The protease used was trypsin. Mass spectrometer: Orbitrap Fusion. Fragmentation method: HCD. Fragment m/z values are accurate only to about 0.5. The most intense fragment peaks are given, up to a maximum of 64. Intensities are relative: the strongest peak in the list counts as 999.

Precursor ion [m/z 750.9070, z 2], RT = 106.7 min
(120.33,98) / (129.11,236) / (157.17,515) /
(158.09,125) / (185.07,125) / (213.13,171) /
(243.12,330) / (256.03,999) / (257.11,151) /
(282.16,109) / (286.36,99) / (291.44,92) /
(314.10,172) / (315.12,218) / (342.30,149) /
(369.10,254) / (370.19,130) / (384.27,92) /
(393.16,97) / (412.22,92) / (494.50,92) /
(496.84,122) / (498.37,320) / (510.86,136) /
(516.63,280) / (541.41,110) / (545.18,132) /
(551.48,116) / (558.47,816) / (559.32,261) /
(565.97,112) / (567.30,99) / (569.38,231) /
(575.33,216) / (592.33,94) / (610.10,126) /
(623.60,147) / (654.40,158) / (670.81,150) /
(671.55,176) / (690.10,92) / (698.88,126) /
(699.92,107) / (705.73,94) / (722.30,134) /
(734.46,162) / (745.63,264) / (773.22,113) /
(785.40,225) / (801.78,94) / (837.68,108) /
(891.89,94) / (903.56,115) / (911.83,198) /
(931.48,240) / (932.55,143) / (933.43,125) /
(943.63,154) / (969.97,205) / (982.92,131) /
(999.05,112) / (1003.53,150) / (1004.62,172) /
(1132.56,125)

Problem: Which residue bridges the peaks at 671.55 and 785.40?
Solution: Taking the difference yields 113.85, in agreement with asparagine (N), residue mass 114.04.

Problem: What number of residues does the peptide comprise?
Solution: Its length is 13 residues.

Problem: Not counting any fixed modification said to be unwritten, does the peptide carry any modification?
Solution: Yes. The peptide carries the following: carbamylation on the N-terminus.

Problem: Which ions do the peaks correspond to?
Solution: 558.47 y_5, 671.55 y_6, 785.40 y_7, 1003.53 y_9, 1132.56 y_10, 623.60 y_11++, 157.17 b_1, 256.03 b_2, 498.37 b_4, 569.38 b_5, 943.63 b_8, 654.40 y_6-NH3, 551.48 b_5-H2O, 129.11 a_1 or y_1-H2O, 541.41 a_5 or y_5-NH3, 120.33 imm F, 559.32 y_5 iso1

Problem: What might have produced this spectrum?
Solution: [Carbamyl]-LVIEAFNLPENAK (highly likely)

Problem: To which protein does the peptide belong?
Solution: CoA ester lyase (BK022_19255, A0A1S1P2F1), residues 248 to 260.

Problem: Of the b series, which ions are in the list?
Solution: b1, b2, b4, b5 and b8.

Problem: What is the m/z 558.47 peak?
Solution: At m/z 558.47: y_5, corresponding to the last 5 residues (PENAK), charge 1+.